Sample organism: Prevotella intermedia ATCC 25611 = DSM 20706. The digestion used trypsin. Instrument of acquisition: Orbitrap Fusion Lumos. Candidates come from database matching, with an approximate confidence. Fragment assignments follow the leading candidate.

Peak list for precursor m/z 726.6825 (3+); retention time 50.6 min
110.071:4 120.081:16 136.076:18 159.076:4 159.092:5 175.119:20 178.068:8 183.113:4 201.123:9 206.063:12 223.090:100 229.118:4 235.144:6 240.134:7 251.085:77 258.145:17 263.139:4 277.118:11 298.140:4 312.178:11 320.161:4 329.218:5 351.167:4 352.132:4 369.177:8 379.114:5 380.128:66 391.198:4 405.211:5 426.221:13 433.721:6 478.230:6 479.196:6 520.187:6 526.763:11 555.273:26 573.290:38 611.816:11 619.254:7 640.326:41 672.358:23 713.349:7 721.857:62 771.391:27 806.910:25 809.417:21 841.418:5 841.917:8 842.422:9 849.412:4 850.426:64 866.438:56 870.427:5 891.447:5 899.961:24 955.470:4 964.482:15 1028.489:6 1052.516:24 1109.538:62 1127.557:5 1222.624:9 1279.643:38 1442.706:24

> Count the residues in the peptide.
19 residues in total.

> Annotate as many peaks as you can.
175.119 → y1 +R
312.178 → y2 +H
426.221 → y3 +N
573.290 → y4 +F
672.358 → y5 +V
809.417 → y6 +H
405.211 → y6 2+
866.438 → y7 +G
433.721 → y7 2+
1052.516 → y8 +W
526.763 → y8 2+
1109.538 → y9 +G
555.273 → y9 2+
1222.624 → y10 +L
611.816 → y10 2+
1279.643 → y11 +G
640.326 → y11 2+
1442.706 → y12 +Y
721.857 → y12 2+
771.391 → y13 2+ +V
806.910 → y14 2+ +A
850.426 → y15 2+ +S
899.961 → y16 2+ +V
964.482 → y17 2+ +E
251.085 → b2 +CF
380.128 → b3 +E
479.196 → b4 +V
849.412 → y7-NH3
713.349 → y12-NH3 2+
841.418 → y15-H2O 2+
841.917 → y15-NH3 2+
891.447 → y16-NH3 2+
955.470 → y17-H2O 2+
619.254 → b6-H2O
223.090 → a2
352.132 → a3
159.076 → SA internal
201.123 → EV-CO internal
229.118 → EV internal
235.144 → VY-CO internal
240.134 → VSA-H2O internal
258.145 → VSA internal
263.139 → VY internal
277.118 → FE internal
320.161 → VYG internal
391.198 → AVYG internal
110.071 → imm. H
120.081 → imm. F
136.076 → imm. Y
159.092 → imm. W
842.422 → y15-NH3 2+ iso1

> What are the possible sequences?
{"CFEVSAVYGLGWGHVFNHR": "99%"}

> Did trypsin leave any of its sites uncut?
Missed cleavages: none.

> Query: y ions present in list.
y1, y2, y3, y4, y5, y6, y7, y8, y9, y10, y11, y12, y13, y14, y15, y16 and y17.

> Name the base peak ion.
What appears at m/z 223.090 is a2, namely the first 2 residues (CF), charge 1+, minus CO.